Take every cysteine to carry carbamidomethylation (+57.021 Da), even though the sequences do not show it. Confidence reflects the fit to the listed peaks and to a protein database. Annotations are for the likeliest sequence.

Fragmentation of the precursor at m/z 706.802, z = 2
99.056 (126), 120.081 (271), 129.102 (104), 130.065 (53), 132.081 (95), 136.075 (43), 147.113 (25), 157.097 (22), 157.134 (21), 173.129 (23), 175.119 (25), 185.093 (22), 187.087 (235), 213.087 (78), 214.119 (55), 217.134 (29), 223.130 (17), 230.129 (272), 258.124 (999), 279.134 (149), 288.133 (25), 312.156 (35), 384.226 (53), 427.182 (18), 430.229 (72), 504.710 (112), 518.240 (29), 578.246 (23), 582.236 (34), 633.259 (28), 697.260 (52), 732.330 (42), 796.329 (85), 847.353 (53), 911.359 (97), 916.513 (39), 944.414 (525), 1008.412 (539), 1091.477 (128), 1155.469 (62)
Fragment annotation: 175.12 (y1) | 582.24 (y4) | 697.26 (y5) | 796.33 (y6) | 911.36 (y7) | 1008.41 (y8) | 504.71 (y8++) | 1155.47 (y9) | 578.25 (y9++) | 258.12 (b2) | 518.24 (y4-CH4SO) | 732.33 (y6-CH4SO) | 944.41 (y8-CH4SO) | 1091.48 (y9-CH4SO) | 230.13 (a2) | 185.09 (int. PD-CO) | 213.09 (int. PD) | 312.16 (int. PDV) | 427.18 (int. PDVD) | 120.08 (immonium F)
Putative peptide: AWFPDVDEM(+15.99)MR
Estimated confidence: 55%
Also possible: AWFPDVDEMM(+15.99)R (confidence 45%)
Positional isomers that this scan does not fully resolve.
Species: Nitrososphaera viennensis

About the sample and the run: Species: Nitrososphaera viennensis EN76. Protein cleavage by trypsin. Acquired on Q Exactive Plus. These are deconvoluted peaks, so an ion of higher charge, the precursor included, can appear at its 1+ m/z.